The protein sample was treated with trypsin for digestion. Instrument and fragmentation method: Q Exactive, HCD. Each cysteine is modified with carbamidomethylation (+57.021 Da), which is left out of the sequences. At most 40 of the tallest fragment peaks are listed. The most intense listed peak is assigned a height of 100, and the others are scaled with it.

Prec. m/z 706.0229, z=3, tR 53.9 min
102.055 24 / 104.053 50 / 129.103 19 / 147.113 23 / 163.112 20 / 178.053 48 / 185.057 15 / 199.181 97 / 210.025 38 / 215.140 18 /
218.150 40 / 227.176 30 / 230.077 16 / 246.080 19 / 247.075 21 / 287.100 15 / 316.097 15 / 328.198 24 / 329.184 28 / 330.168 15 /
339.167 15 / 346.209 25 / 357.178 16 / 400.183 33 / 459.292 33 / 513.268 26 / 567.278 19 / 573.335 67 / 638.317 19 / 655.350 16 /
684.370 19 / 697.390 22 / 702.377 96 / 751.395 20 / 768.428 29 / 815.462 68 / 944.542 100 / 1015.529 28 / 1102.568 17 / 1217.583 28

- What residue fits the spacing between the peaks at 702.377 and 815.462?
  The spacing of 113.085 matches leucine or isoleucine (L/I), whose residue mass is 113.084.

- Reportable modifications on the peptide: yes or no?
  Negative.

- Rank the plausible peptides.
  IINDGLAAMDSAELENLQAK
Est. probability: 99%
Lower-ranked matches: none

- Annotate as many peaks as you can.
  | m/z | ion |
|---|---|
| 147.113 | y1 |
| 218.150 | y2 |
| 346.209 | y3 |
| 459.292 | y4 |
| 573.335 | y5 |
| 702.377 | y6 |
| 815.462 | y7 |
| 1015.529 | y9 |
| 1102.568 | y10 |
| 227.176 | b2 |
| 513.268 | b5 |
| 697.390 | b7 |
| 768.428 | b8 |
| 129.103 | y1-H2O |
| 328.198 | y3-H2O |
| 329.184 | y3-NH3 |
| 684.370 | y6-H2O |
| 751.395 | b8-NH3 |
| 199.181 | a2 |
| 230.077 | ND internal |
| 247.075 | MD internal |
| 287.100 | NDG internal |
| 339.167 | LEN-H2O internal |
| 357.178 | LEN internal |
| 400.183 | INDG internal |
| 102.055 | imm. E |
| 104.053 | imm. M |

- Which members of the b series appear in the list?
  b2, b5, b7 and b8.

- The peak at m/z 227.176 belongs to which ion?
  The ion b2 accounts for m/z 227.176: the first 2 residues (II), charge 1+.

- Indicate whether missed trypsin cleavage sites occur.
  No site was missed.